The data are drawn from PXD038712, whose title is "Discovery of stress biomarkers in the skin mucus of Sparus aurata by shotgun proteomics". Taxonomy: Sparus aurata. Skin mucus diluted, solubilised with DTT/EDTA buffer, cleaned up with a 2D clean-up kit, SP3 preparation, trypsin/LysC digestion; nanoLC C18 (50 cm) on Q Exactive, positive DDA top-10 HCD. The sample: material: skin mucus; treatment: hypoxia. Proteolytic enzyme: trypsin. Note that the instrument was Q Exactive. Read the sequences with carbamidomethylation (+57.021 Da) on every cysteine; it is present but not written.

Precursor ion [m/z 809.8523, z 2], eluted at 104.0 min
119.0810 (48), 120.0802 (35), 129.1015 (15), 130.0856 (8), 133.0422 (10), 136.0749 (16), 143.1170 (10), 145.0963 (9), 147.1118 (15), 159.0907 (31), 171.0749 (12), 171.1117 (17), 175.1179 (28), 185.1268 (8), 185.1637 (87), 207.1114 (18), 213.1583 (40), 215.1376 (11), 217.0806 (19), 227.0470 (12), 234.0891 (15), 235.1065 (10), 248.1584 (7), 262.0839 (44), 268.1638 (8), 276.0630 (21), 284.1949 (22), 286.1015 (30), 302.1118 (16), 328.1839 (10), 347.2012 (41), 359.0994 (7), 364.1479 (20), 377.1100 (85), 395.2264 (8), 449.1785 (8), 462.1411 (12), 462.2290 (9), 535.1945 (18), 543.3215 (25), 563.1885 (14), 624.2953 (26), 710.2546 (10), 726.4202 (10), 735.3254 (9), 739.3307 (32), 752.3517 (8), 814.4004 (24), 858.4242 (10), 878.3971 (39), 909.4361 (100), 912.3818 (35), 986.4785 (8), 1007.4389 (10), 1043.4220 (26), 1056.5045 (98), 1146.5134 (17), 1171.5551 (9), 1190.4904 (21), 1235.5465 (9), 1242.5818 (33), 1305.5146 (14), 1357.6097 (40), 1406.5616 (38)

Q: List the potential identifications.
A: TCDWFVANYDTAR
Probability: 99%
Also possible: nothing close

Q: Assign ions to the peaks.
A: y1 (175.12) | y3 (347.20) | y4 (462.23) | y6 (739.33) | y8 (909.44) | y9 (1056.50) | y10 (1242.58) | y11 (1357.61) | b2 (262.08) | b3 (377.11) | b4 (563.19) | b5 (710.25) | b3-H2O (359.10) | a2 (234.09) | a4 (535.19) | int VA-CO (143.12) | int VA (171.11) | int DT (217.08) | int CD (276.06) | int DW (302.11) | int DWF (449.18) | int CDW (462.14) | imm(F) (120.08) | imm(C(cam)) (133.04) | imm(Y) (136.07) | imm(W) (159.09)

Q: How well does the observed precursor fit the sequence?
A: Using the theoretical m/z of 809.8514, one obtains an error of +1.1 ppm.